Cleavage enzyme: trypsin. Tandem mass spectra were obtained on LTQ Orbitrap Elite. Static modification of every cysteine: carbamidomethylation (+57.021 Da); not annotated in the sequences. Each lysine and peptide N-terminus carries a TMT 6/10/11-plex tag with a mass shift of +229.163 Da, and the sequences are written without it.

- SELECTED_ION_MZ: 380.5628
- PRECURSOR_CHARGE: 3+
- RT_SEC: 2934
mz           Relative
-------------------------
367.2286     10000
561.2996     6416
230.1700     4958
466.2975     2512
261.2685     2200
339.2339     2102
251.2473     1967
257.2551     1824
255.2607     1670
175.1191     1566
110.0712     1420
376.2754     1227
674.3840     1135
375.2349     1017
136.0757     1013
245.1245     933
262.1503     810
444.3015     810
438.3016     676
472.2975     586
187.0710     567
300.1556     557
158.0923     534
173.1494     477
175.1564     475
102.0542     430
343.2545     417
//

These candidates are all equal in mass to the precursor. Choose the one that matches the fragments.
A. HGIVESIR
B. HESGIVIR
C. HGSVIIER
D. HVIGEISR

Candidate D: HVIGEISR. Matched b and y ions by option: 3 for A, 2 for B, 2 for C and 7 for D.

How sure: near certain, 99%
Peak labels:
m/z 175.12: y1+
m/z 262.15: y2+
m/z 375.23: y3+
m/z 561.30: y5+
m/z 674.38: y6+
m/z 367.23: b1+
m/z 466.30: b2+
m/z 158.09: y1-NH3+
m/z 245.12: y2-NH3+
m/z 339.23: a1+
m/z 438.30: a2+
m/z 187.07: internal GE
m/z 300.16: internal IGE
m/z 102.05: E immonium
m/z 110.07: H immonium
m/z 230.17: cleaved tag